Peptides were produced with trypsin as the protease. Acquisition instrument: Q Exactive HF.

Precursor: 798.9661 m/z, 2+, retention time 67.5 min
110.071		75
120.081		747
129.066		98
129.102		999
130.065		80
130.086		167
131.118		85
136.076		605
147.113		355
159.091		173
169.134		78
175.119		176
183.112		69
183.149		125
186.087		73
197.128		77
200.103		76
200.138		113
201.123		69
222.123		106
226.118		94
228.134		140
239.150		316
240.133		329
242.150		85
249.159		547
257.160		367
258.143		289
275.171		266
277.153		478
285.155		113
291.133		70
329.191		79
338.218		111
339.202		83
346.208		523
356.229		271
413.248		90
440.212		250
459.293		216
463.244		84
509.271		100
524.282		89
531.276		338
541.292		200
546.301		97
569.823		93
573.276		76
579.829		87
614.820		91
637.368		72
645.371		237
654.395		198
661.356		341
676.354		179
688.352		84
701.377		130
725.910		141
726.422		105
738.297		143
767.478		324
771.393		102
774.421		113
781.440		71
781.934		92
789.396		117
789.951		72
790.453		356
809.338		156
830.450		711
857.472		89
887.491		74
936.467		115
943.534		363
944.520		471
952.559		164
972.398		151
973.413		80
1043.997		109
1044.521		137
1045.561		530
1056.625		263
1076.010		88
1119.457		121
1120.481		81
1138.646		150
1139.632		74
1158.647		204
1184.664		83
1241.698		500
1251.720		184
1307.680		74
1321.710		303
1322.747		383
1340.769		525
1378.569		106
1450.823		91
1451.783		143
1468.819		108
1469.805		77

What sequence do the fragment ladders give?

In neutral form, the 2+ precursor at m/z 798.9661 has a mass of 1595.918 Da.

y-ion ladder, read starting at the C-terminus, from H2O plus a proton (19.018):
y1 147.113: +128.095 = K
y2 275.171: +128.058 = Q
y3 346.208: +71.037 = A
y4 459.293: +113.085 = L/I
y5 645.371: +186.078 = W
y7 830.450: +185.079 = maybe A + N, or G + Q; order not shown
y8 943.534: +113.084 = L/I
y9 1056.625: +113.091 = L/I
y10 1184.664: +128.039 = Q
y11 1241.698: +57.034 = G
y12 1340.769: +99.071 = V
y13 1468.819: +128.050 = Q
Spacing between the final y ion and MH+: 128.11 = K

b ladder, read from the N-terminal end, beginning with a proton (1.007):
b2 257.160: +256.153 = maybe K + Q; order not shown
b3 356.229: +99.069 = V
b4 413.248: +57.019 = G
b6 654.395: +241.147 = maybe L/I + Q; order not shown
b7 767.478: +113.083 = L/I
b9 952.559: +185.081 = maybe A + N, or G + Q; order not shown
b10 1138.646: +186.087 = W
b11 1251.720: +113.074 = L/I
b12 1322.747: +71.027 = A
b13 1450.823: +128.076 = Q
How far from the last b ion to MH+ minus water? 128.09 = K

These steps get as far as KQVGQLL<185.081>WLAQK, leaving the gaps open. L stands for leucine or isoleucine, which have the same mass.

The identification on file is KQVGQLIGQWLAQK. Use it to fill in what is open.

GQ accounts for the 185.081 gap (calc. 185.080).
Whole peptide: calculated 1595.915 Da, measured 1595.918.

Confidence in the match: 99%
Marked peaks: 129.102 [y1-18], 130.086 [y1-17], 147.113 [y1], 159.091 [immonium W], 186.087 [int(GQ)], 200.103 [int(AQ)], 200.138 [int(QV-28)], 228.134 [int(QV)], 239.150 [b2-18], 240.133 [b2-17], 242.150 [int(QL)], 257.160 [b2], 258.143 [y2-17], 275.171 [y2], 285.155 [int(QVG)], 338.218 [b3-18], 339.202 [b3-17], 346.208 [y3], 356.229 [b3], 413.248 [b4], 459.293 [y4], 524.282 [b5-17], 569.823 [b10^2], 637.368 [b6-17], 645.371 [y5], 654.395 [b6], 725.910 [b13^2], 767.478 [b7], 789.951 [precursor-18^2], 790.453 [precursor-17^2], 830.450 [y7], 943.534 [y8], 952.559 [b9], 1056.625 [y9], 1138.646 [b10], 1184.664 [y10], 1241.698 [y11], 1251.720 [b11], 1322.747 [b12], 1340.769 [y12], 1450.823 [b13], 1451.783 [y13-17], 1468.819 [y13]
Probably mixed in: YIYLTGLLDRNEK/2 at m/z 799.43, with 277.153 [b2], 546.301 [y4], 887.491 [y7], 944.520 [y8], 1045.561 [y9], 1158.647 [y10], 1321.710 [y11]